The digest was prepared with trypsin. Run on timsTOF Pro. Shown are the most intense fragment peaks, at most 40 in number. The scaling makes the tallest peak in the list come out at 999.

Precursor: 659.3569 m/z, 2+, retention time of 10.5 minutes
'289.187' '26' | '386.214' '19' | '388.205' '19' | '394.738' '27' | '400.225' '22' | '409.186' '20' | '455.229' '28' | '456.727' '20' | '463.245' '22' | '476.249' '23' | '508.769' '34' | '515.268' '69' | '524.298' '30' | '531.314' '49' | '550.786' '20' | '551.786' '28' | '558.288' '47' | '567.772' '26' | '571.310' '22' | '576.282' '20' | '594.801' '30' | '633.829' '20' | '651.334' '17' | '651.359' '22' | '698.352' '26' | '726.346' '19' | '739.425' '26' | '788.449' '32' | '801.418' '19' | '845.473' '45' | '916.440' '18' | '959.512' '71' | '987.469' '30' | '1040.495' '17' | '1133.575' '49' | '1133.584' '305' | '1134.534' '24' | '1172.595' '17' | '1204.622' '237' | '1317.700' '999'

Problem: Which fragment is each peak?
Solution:
m/z 289.187: y3
m/z 531.314: y5
m/z 788.449: y7
m/z 845.473: y8
m/z 959.512: y9
m/z 1133.575: y11
m/z 1204.622: y12
m/z 515.268: b10++
m/z 550.786: b11++
m/z 400.225: y4-H2O
m/z 386.214: y7-NH3++
m/z 558.288: y11-H2O++
m/z 455.229: b5-H2O
m/z 1317.700: p

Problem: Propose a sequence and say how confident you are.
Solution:
1. IASSNGKEIEAAK (prob. 99%)